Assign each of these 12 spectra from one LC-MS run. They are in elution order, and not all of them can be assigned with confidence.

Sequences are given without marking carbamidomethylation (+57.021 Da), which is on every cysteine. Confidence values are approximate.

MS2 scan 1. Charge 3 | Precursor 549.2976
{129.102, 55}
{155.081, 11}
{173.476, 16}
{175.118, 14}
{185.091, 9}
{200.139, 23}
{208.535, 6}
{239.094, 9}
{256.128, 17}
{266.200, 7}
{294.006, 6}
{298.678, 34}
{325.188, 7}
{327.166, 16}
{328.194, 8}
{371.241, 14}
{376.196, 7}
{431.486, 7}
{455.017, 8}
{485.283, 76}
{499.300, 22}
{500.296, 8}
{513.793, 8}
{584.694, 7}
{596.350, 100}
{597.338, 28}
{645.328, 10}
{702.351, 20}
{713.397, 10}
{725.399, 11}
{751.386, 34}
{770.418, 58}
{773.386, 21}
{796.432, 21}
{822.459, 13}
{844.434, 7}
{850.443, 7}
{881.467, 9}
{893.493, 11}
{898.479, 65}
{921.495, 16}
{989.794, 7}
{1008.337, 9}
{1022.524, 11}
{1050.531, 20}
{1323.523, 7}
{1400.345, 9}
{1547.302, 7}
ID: ARQPGSPGVAEPGAPVR (0.90)
Explained peaks:
175.118	y(1)+
298.678	y(6)++
325.188	int. PGVA
371.241	y(3)+
376.196	b(8)++
499.300	y(5)+
596.350	y(6)+
725.399	y(7)+
751.386	b(8)+
796.432	y(8)+
822.459	a(9)+
850.443	b(9)+
893.493	a(10)+
921.495	b(10)+
1050.531	b(11)+

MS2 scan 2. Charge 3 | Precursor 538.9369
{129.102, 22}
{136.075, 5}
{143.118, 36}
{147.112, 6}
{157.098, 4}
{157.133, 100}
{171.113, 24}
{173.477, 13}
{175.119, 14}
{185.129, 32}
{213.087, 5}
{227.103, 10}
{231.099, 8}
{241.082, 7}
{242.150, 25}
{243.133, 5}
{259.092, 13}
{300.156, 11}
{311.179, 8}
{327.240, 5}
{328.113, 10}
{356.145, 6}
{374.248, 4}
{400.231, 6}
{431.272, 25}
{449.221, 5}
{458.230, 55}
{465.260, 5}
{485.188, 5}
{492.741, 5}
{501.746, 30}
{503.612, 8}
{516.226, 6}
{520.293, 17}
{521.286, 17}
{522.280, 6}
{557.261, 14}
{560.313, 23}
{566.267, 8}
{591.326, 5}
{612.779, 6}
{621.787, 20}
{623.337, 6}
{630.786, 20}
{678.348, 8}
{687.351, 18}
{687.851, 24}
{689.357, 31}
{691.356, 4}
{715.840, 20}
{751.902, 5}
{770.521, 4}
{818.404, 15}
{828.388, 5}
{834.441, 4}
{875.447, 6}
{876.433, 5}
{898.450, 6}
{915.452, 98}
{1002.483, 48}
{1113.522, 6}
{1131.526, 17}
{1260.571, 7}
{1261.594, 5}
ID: ALGLEESPEEEGKAR (0.99)
Explained peaks:
143.118	int. LG-CO
157.133	a(2)+
171.113	int. LG
175.119	y(1)+
185.129	b(2)+
227.103	int. PE
231.099	int. EE-CO
241.082	int. EE-H2O
242.150	b(3)+
243.133	int. LE
259.092	int. EE
300.156	int. GLE
356.145	int. PEE
374.248	y(3)+
431.272	y(4)+
449.221	y(8)-H2O++
458.230	y(8)++
485.188	int. PEEE
492.741	y(9)-H2O++
501.746	y(9)++
557.261	y(10)-H2O++
560.313	y(5)+
566.267	y(10)++
621.787	y(11)-H2O++
630.786	y(11)++
689.357	y(6)+
715.840	y(13)++
818.404	y(7)+
915.452	y(8)+
1002.483	y(9)+
1113.522	y(10)-H2O+
1131.526	y(10)+
1260.571	y(11)+

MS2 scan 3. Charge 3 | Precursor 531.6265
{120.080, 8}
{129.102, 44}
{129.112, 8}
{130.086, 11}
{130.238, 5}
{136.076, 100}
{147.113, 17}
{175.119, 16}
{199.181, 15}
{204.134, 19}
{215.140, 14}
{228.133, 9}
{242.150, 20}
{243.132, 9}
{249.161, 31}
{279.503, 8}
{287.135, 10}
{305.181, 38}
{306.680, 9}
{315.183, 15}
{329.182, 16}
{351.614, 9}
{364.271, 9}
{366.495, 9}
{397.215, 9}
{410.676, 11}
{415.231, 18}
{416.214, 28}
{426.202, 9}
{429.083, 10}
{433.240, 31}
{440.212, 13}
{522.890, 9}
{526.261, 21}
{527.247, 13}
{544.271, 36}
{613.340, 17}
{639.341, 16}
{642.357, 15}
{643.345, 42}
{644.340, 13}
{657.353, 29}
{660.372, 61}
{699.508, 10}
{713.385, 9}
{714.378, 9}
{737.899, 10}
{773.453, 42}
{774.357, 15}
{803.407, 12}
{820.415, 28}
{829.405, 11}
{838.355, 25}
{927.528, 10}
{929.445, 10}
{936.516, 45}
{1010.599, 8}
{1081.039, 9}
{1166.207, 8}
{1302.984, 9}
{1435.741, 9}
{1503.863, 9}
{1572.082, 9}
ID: AKENTIYLQVQTGK (0.99)
Explained peaks:
129.102	y(1)-H2O+
130.086	y(1)-NH3+
136.076	Y immonium
147.113	y(1)+
204.134	y(2)+
215.140	int. TI
228.133	int. QV
242.150	int. LQ
287.135	int. QTG
305.181	y(3)+
329.182	b(3)+
415.231	y(4)-H2O+
416.214	y(4)-NH3+
426.202	b(4)-NH3+
433.240	y(4)+
526.261	b(5)-H2O+
527.247	b(5)-NH3+
544.271	b(5)+
639.341	b(6)-H2O+
642.357	y(6)-H2O+
643.345	y(6)-NH3+
657.353	b(6)+
660.372	y(6)+
773.453	y(7)+
820.415	b(7)+
936.516	y(8)+

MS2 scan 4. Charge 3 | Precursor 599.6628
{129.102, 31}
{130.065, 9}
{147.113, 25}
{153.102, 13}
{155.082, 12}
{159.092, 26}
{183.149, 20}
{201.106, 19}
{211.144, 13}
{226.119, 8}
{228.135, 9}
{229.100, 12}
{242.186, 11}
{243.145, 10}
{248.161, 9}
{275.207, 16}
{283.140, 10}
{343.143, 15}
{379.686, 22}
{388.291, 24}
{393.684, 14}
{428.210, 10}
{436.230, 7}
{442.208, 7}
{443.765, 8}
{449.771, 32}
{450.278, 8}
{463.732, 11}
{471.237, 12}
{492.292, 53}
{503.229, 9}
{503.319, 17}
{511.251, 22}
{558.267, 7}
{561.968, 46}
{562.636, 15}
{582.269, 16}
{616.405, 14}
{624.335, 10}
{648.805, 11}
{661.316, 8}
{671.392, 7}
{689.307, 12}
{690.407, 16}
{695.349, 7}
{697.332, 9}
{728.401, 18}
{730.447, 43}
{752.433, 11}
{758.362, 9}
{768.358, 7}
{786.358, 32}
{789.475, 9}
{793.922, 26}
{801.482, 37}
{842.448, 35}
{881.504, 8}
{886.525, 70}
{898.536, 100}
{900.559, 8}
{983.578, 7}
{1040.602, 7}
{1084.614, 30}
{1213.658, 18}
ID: LPMNKEWPANLDLKK (0.99)
Explained peaks:
129.102	y(1)-H2O+
147.113	y(1)+
159.092	W immonium
183.149	a(2)+
201.106	int. PM-CO
211.144	b(2)+
228.135	int. NL
229.100	int. PM
242.186	int. LK
243.145	int. NK
275.207	y(2)+
283.140	int. PAN
343.143	int. PMN
388.291	y(3)+
449.771	y(8)++
471.237	int. PMNK
503.229	int. MNKE
503.319	y(4)+
511.251	int. PANLD
558.267	int. NKEW
561.968	y(14)+++
616.405	y(5)+
624.335	int. PANLDL
695.349	b(6)-H2O+
728.401	y(12)++
730.447	y(6)+
786.358	int. PMNKEW
793.922	y(13)++
801.482	y(7)+
842.448	y(14)++
881.504	y(8)-NH3+
898.536	y(8)+
1084.614	y(9)+
1213.658	y(10)+

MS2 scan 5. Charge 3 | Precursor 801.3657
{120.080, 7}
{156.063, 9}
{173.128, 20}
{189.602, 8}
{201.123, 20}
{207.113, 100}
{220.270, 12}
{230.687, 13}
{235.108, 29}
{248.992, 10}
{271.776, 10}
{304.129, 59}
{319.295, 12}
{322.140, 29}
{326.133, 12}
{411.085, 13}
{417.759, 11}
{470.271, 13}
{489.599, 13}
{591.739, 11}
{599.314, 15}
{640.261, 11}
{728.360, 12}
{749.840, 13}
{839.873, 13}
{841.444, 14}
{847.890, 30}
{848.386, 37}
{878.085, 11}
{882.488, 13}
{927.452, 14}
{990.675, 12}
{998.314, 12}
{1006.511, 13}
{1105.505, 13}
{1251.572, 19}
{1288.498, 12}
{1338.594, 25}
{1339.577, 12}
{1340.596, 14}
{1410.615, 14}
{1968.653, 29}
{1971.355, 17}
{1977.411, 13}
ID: SFSIASDPTSASSCYLEEHVSK (0.90)
Explained peaks:
120.080	F immonium
173.128	int. SI-CO
201.123	int. SI
207.113	a(2)+
235.108	b(2)+
304.129	b(3)-H2O+
322.140	b(3)+
470.271	y(4)+
599.314	y(5)+
728.360	y(6)+
841.444	y(7)+
847.890	y(15)++
848.386	y(15)++ iso1
1251.572	y(10)+
1338.594	y(11)+

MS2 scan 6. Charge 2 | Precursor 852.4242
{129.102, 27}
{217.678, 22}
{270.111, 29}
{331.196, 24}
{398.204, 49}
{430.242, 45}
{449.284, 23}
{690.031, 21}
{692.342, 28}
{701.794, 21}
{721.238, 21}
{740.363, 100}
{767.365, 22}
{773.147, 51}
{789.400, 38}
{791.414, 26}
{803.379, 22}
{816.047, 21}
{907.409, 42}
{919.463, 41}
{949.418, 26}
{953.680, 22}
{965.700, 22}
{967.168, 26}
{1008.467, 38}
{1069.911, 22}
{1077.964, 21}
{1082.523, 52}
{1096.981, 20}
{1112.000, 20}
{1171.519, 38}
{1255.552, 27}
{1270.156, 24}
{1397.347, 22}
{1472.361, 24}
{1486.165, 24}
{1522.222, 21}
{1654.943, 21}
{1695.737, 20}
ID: [-17.0265]-QIPGDKYQVFDSAPR (0.90)
Explained peaks:
270.111	int. PGD
398.204	int. PGDK
430.242	y(4)+
692.342	y(6)+
740.363	y(13)++
767.365	b(7)-H2O+
791.414	y(7)+
919.463	y(8)+
1082.523	y(9)+

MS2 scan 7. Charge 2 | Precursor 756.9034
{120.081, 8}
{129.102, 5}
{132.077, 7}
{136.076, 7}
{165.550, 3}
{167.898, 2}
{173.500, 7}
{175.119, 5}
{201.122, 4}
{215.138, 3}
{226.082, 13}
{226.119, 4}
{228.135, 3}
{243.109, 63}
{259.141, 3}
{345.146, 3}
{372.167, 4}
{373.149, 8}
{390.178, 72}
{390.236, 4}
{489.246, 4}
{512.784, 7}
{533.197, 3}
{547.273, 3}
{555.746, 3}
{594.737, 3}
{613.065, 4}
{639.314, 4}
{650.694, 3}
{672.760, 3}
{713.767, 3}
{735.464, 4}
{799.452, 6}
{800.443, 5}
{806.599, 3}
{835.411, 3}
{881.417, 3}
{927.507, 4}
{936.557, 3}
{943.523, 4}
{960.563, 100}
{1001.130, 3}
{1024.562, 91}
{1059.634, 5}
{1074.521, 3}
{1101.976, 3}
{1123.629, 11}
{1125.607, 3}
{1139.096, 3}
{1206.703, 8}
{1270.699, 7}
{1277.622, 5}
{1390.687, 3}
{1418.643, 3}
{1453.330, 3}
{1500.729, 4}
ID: NQFVPGAPLM[+15.9949]GPLR (0.90)
Explained peaks:
120.081	F immonium
175.119	y(1)+
226.082	b(2)-NH3+
226.119	int. PGA
243.109	b(2)+
372.167	b(3)-H2O+
373.149	b(3)-NH3+
390.178	b(3)+
489.246	b(4)+
512.784	y(10)++
799.452	y(7)+
927.507	y(9)+
960.563	y(10)-CH4SO+
1024.562	y(10)+
1059.634	y(11)-CH4SO+
1123.629	y(11)+
1206.703	y(12)-CH4SO+
1270.699	y(12)+

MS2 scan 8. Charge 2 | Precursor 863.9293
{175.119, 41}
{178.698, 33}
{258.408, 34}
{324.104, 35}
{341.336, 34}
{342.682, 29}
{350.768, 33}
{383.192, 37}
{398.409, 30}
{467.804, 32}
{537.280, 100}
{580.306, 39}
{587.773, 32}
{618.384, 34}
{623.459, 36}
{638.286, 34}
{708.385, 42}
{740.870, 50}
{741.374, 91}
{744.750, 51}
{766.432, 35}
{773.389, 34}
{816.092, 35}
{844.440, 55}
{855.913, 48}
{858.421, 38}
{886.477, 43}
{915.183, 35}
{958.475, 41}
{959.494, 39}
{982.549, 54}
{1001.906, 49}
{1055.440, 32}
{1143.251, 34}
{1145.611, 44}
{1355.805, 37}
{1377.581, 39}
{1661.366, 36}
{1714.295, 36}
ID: [-17.0265]-QASLADSLNHAVGFASR (0.90)
Explained peaks:
175.119	y(1)+
383.192	b(4)+
537.280	y(5)+
844.440	y(8)+
958.475	y(9)+

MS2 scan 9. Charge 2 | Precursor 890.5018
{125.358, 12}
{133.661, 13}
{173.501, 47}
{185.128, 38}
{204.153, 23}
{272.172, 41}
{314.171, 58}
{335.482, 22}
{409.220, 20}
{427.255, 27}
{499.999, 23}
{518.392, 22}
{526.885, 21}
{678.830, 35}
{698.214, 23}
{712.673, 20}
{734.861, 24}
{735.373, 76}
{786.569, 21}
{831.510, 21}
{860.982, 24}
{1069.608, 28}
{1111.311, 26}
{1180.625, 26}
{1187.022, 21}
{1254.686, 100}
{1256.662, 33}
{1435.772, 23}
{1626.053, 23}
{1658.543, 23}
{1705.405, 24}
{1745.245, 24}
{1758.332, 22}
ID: ALELVGQLQDQTVLPR (0.90)
Explained peaks:
185.128	b(2)+
272.172	y(2)+
314.171	b(3)+
427.255	b(4)+
1069.608	y(9)+
1180.625	y(10)-NH3+
1254.686	y(11)+

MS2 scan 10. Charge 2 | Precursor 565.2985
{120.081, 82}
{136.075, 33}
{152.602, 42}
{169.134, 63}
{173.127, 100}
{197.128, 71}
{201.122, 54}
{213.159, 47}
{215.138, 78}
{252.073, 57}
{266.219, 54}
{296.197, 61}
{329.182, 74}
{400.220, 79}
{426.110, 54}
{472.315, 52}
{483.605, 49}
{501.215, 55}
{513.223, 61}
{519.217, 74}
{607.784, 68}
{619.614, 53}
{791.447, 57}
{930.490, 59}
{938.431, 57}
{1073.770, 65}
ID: SIQAFGDPVVP (0.90)
Explained peaks:
120.081	F immonium
173.127	a(2)+
197.128	y(2)-H2O+
201.122	b(2)+
215.138	y(2)+
296.197	y(3)-H2O+
329.182	b(3)+
400.220	b(4)+

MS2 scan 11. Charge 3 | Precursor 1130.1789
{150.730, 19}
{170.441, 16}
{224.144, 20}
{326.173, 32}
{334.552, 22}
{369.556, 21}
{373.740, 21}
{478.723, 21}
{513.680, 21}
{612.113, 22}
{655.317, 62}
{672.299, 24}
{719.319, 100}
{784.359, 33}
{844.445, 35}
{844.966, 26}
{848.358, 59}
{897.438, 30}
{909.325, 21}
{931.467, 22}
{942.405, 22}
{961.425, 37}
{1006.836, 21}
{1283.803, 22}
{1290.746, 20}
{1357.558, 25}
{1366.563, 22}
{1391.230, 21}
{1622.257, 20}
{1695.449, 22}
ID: KTQQFFDEM[+15.9949]ADPDLLEESSSLLEPNEM[+15.9949]GR (0.60); or another sequence or form (0.40)
Explained peaks:
326.173	int. PDL
655.317	y(6)-CH4SO+
719.319	y(6)+
784.359	y(7)-CH4SO+
848.358	y(7)+
897.438	y(8)-CH4SO+
961.425	y(8)+
1357.558	b(11)+

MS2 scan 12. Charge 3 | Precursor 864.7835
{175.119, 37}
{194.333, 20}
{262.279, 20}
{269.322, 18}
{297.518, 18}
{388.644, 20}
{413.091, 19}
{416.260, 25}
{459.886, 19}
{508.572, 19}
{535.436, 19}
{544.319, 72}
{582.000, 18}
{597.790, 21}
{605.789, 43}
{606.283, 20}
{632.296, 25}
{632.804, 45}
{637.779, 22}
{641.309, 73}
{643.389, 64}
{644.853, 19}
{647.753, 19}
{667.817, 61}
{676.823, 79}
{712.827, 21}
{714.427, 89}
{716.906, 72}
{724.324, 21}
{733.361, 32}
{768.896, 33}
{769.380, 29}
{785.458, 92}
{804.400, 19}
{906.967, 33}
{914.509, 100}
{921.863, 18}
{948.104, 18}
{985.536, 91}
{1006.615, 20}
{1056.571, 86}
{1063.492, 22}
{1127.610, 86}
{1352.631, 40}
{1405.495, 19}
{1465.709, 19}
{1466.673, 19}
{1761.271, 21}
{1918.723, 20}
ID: TSVAQTHLEDAGAAIAAAEAAVQQLR (0.99)
Explained peaks:
175.119	y(1)+
416.260	y(3)+
544.319	y(4)+
605.789	b(12)++
632.296	b(13)-H2O++
632.804	b(13)-NH3++
641.309	b(13)++
643.389	y(5)+
667.817	b(14)-H2O++
676.823	b(14)++
714.427	y(6)+
733.361	b(15)++
768.896	b(16)++
785.458	y(7)+
804.400	b(17)++
914.509	y(8)+
985.536	y(9)+
1056.571	y(10)+
1127.610	y(11)+
1352.631	b(14)+
1465.709	b(15)+

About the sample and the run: Sample from Mus musculus. Ribosome-enriched fractions briefly run into 1D SDS gel, reduced (DTT), alkylated (iodoacetamide), in-gel trypsin digested; nano-LC on 500 mm x 75 µm C18 column (Ultimate 3000) with Orbitrap Fusion, DDA and DIA acquisition. Recorded for this sample: strain: CD-1 IGS. The peptides come from proteins digested with trypsin. The peptides were measured on Orbitrap Fusion.